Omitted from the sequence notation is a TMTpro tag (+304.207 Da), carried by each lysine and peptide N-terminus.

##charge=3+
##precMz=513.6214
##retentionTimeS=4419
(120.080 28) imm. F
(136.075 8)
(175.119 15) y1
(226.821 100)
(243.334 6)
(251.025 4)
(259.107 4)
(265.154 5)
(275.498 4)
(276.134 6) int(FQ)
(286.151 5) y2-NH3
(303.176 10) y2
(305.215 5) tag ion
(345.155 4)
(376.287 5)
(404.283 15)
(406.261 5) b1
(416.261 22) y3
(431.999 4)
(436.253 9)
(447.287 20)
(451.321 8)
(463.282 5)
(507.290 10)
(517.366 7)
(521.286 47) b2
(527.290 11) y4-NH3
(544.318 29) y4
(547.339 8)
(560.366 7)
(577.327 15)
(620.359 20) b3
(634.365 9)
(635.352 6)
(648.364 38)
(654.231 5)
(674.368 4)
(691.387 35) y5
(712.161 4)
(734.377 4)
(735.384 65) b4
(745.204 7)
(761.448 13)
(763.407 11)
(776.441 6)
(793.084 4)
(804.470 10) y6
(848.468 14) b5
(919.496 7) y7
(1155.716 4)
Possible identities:
- TDVDLFQLQR (99%)
Modified residues: only the fixed ones
Chemical formula: C62[13C]7H112N16[15N]2O21
Precursor error: -0.1 ppm
Share of listed intensity explained: 48%
Backbone bonds with an ion: 9 of 9
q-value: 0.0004
Organism: Bdellovibrio bacteriovorus
Precursor neutral mass: 1537.842 Da

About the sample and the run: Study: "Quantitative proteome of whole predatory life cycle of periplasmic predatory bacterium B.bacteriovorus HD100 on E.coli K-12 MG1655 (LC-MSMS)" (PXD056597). In terms of species, the sample is from Bdellovibrio bacteriovorus HD100. Sample details: strain: HD100 and K-12 MG1655; material: cell pellet; genotype: wild type; medium: Ca/HEPES buffer. The sample was digested using trypsin. MS instrument: Orbitrap Fusion Lumos.